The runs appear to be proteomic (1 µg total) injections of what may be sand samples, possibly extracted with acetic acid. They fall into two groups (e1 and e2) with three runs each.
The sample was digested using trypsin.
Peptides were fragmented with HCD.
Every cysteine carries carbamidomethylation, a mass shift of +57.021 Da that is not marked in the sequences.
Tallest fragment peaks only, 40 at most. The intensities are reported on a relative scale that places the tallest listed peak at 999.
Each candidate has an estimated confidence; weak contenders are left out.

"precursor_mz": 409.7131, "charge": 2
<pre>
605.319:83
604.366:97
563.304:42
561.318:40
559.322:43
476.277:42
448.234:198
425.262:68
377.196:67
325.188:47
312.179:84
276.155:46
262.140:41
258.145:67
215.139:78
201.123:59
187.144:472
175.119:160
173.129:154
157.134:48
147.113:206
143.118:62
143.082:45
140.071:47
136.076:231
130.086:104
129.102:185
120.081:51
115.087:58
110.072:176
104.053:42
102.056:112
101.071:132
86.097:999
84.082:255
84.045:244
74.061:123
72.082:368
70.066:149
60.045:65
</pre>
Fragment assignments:
| m/z | ion |
|---|---|
| 84.05 | Imm-E-H2O |
| 86.10 | Imm-L/I |
| 102.06 | a1 |
| 104.05 | Imm-M |
| 175.12 | y1 |
| 377.20 | y3 |
| 448.23 | y4 |
| 561.32 | y5 |
Interpretation: EGAIAMAR [0.99]
Modifications: none | Chemical formula: C33H59N11O11S | Monoisotopic mass: 817.4116 Da | Mass error: +0.0 ppm | Intensity explained: 33% | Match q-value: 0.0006 | Precursor neutral mass: 817.412 Da | Residues whose order the peaks leave open: E1-A3, M6-A7